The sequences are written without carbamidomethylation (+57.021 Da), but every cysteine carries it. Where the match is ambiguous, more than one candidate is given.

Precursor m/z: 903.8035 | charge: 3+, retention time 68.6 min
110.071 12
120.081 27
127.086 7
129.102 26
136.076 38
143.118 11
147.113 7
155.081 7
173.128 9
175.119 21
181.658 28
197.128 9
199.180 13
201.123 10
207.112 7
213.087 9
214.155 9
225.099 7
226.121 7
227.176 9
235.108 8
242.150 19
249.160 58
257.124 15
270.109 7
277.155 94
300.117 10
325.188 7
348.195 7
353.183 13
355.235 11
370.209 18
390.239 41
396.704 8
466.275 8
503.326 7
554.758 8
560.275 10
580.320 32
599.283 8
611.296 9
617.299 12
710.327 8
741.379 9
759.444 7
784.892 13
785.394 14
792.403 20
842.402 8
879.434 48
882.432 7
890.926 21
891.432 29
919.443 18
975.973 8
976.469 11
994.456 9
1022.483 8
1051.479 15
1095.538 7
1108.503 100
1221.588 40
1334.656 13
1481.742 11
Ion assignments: 175.119 (y1+), 466.275 (y3+), 580.320 (y4+), 792.403 (y6+), 396.704 (y6++), 879.434 (y7+), 994.456 (y8+), 1051.479 (y9+), 1108.503 (y10+), 554.758 (y10++), 1221.588 (y11+), 611.296 (y11++), 1334.656 (y12+), 1481.742 (y13+), 741.379 (y13++), 784.892 (y14++), 842.402 (y15++), 890.926 (y16++), 919.443 (y17++), 975.973 (y18++), 277.155 (b2+), 390.239 (b3+), 503.326 (b4+), 759.444 (b6+), 1095.538 (y20-NH3++), 249.160 (a2+), 127.086 (internal GP-CO), 155.081 (internal GP), 199.180 (internal LL-CO), 207.112 (internal SF-CO), 213.087 (internal PN(deam)), 214.155 (internal LQ-CO), 227.176 (internal LL), 235.108 (internal SF), 242.150 (internal LQ), 257.124 (internal QQ), 270.109 (internal GPN(deam)), 300.117 (internal PN(deam)S), 348.195 (internal SFL), 355.235 (internal LLQ), 370.209 (internal LQQ), 560.275 (internal PN(deam)SFL), 120.081 (immonium F), 136.076 (immonium Y), 785.394 (y14++ isotope), 891.432 (y16++ isotope), 976.469 (y18++ isotope)
Rank 1: LYLLQQIGPN(deam)SFLIGGDSPDNKYR
Estimated confidence: 0.98
Calculated mass: 2708.3810 Da
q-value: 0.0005
From protein: Mitogen-activated protein kinase kinase kinase 1 (Map3k1, P53349)
Residues the ladder does not order: L1-Y2, P19-D20, K22-Y23

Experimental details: Sample origin: Mus musculus. Sample conditions: material: keratinocytes; genotype: Cre-inducible TurboID-MAP3K1 transgenic. Cleaved with trypsin. Instrument = Orbitrap Eclipse; fragmentation = HCD.